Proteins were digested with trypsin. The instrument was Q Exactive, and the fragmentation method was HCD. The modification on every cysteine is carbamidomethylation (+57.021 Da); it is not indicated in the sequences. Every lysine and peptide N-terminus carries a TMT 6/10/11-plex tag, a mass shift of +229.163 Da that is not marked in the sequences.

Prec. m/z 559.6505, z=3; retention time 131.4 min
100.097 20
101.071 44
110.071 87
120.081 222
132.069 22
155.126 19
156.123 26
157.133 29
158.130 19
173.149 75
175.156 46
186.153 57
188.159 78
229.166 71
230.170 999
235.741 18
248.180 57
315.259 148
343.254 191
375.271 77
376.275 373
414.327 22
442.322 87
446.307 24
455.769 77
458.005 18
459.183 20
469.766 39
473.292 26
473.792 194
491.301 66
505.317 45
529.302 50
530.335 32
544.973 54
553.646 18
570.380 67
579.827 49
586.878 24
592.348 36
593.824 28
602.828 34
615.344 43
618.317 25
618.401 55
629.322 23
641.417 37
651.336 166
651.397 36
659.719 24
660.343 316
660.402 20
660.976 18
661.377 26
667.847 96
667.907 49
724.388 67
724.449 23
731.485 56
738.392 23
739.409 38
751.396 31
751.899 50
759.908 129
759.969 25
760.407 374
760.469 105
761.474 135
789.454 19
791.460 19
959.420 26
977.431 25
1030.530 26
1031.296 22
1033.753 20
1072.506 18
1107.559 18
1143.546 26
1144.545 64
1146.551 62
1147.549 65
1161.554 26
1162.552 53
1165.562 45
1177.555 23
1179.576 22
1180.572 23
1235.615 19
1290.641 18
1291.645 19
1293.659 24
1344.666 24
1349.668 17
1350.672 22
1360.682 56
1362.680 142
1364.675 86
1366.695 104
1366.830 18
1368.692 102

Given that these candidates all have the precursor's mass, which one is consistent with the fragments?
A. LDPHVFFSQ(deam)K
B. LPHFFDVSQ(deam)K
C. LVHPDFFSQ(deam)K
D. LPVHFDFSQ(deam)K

Result: C, LVHPDFFSQ(deam)K. Matching the b and y ions to the spectrum gives 9 for A, 6 for B, 12 for C and 8 for D.

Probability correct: 0.99
Assigned peaks:
230.170 → intact tag
376.275 → y1
120.081 → imm. F
343.254 → b1
651.336 → b9^2+
315.259 → a1
667.847 → y9^2+
442.322 → b2
110.071 → imm. H
505.317 → y2
469.766 → b6^2+
739.409 → y4
592.348 → y3
618.317 → y8^2+
414.327 → a2
1235.615 → y8
791.460 → b5
553.646 → parent-18^3+